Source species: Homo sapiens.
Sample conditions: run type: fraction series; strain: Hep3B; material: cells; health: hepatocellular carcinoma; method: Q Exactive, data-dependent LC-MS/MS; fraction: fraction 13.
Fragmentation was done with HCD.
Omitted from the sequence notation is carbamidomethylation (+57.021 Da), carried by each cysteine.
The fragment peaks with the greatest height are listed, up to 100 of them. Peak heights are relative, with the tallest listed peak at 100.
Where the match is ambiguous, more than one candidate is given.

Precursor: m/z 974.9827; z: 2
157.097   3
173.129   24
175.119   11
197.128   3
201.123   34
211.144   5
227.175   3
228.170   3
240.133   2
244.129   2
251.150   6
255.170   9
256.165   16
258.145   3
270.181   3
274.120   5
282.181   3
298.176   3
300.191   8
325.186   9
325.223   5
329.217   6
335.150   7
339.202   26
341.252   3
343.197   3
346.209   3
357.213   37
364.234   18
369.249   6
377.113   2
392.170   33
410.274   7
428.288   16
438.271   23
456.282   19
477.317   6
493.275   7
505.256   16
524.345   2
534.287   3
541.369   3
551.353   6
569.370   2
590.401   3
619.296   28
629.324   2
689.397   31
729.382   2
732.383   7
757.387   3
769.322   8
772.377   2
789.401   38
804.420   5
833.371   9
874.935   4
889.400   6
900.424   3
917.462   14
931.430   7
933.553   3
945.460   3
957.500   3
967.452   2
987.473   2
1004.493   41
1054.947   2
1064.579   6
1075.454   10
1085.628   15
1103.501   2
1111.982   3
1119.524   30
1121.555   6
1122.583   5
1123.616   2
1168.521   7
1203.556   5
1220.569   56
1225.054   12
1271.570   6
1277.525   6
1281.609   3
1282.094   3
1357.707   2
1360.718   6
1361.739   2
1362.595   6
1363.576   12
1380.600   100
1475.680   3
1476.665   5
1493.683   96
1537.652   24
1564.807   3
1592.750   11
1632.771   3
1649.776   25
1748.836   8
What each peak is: 175.119 (y1 +R), 335.150 (y2 +C), 392.170 (y3 +G), 505.256 (y4 +L), 619.296 (y5 +N), 732.383 (y6 +L), 789.401 (y7 +G), 917.462 (y8 +Q), 1004.493 (y9 +S), 1119.524 (y10 +D), 1220.569 (y11 +T), 1380.600 (y12 +C), 1493.683 (y13 +L), 1592.750 (y14 +V), 1649.776 (y15 +G), 1748.836 (y16 +V), 201.123 (b2 +SI), 300.191 (b3 +V), 357.213 (b4 +G), 456.282 (b5 +V), 569.370 (b6 +L), 772.377 (y7-NH3), 987.473 (y9-NH3), 1362.595 (y12-H2O), 1363.576 (y12-NH3), 1475.680 (y13-H2O), 1476.665 (y13-NH3), 282.181 (b3-H2O), 339.202 (b4-H2O), 438.271 (b5-H2O), 551.353 (b6-H2O), 173.129 (a2), 329.217 (a4), 428.288 (a5), 541.369 (a6), 157.097 (int. VG), 256.165 (int. VGV), 270.181 (int. IVG), 274.120 (int. LC), 369.249 (int. IVGV), 377.113 (int. CTD)
Rank 1: SIVGVLCTDSQGLNLGCR, near certain, 99%
Modifications: only the fixed ones
Mass error: +0.1 ppm
Matched intensity: 70%
Measured neutral mass: 1947.951 Da